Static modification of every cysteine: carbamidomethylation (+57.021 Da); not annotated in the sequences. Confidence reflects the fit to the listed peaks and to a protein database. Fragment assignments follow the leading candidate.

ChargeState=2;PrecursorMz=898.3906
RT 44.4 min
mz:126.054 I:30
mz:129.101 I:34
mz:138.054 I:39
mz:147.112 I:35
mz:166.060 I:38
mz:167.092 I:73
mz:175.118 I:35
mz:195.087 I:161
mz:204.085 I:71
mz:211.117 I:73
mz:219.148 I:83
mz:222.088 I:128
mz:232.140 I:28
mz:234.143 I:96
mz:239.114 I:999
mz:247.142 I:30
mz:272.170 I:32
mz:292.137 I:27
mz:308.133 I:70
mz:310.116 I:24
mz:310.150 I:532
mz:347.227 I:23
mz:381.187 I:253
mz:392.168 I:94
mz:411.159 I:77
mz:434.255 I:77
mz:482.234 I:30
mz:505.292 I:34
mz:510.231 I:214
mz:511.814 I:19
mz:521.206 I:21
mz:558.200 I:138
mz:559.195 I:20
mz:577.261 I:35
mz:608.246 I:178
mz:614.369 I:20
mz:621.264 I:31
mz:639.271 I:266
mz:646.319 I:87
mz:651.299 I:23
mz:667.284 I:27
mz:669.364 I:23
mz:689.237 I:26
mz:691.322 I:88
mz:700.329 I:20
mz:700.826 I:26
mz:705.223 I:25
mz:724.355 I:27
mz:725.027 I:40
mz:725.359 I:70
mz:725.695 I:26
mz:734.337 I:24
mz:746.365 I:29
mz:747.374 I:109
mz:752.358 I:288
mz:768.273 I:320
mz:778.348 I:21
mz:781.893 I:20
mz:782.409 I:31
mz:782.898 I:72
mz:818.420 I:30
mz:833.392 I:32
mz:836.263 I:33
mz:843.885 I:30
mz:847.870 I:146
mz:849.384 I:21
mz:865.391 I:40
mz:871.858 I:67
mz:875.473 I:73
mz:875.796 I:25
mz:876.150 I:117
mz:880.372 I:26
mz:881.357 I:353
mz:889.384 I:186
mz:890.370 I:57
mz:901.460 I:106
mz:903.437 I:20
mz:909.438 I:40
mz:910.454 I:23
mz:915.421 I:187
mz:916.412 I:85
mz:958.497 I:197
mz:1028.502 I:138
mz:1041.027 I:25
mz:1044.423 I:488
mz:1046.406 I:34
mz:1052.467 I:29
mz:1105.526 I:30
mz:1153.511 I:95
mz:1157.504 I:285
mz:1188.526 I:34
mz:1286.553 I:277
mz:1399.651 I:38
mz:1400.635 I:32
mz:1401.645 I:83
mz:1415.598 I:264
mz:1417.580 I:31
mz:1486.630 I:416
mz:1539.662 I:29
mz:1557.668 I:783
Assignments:
* 175.12 = y1
* 211.12 = a2
* 232.14 = y2
* 239.11 = b2
* 292.14 = b3-H2O
* 310.15 = b3
* 381.19 = b4
* 392.17 = y3
* 482.23 = a5
* 510.23 = b5
* 521.21 = y4
* 608.25 = y5
* 621.26 = b6-H2O
* 639.27 = b6
* 734.34 = b7-H2O
* 752.36 = b7
* 768.27 = y6
* 847.87 = y14++
* 881.36 = y7
* 889.38 = parent-H2O++
* 915.42 = b8
* 1028.50 = b9
* 1044.42 = y8
* 1157.50 = y9
* 1188.53 = b10
* 1286.55 = y10
* 1415.60 = y11
* 1486.63 = y12
* 1539.66 = y13-H2O
* 1557.67 = y13
Match: THAAEELYLCSECGR
Match confidence: secure
Modifications: only the fixed ones
Formula: C73H114N22O27S2
Precursor mass error: +0.1 ppm
Backbone bonds with an ion: 14 of 14
Source protein: Zinc finger protein 202 (ZNF202, O95125)
Neutral mass: 1794.767 Da

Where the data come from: Source organism: Homo sapiens. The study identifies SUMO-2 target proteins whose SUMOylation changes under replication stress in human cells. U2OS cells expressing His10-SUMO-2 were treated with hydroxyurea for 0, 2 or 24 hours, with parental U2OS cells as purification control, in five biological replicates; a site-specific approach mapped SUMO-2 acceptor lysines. Experimental condition: strain: U2OS; treatment: hydroxyurea; time: 24 h; extract: His10-SUMO-2 conjugate purification (denaturing). Protein digestion was performed with trypsin. Fragmentation type: HCD.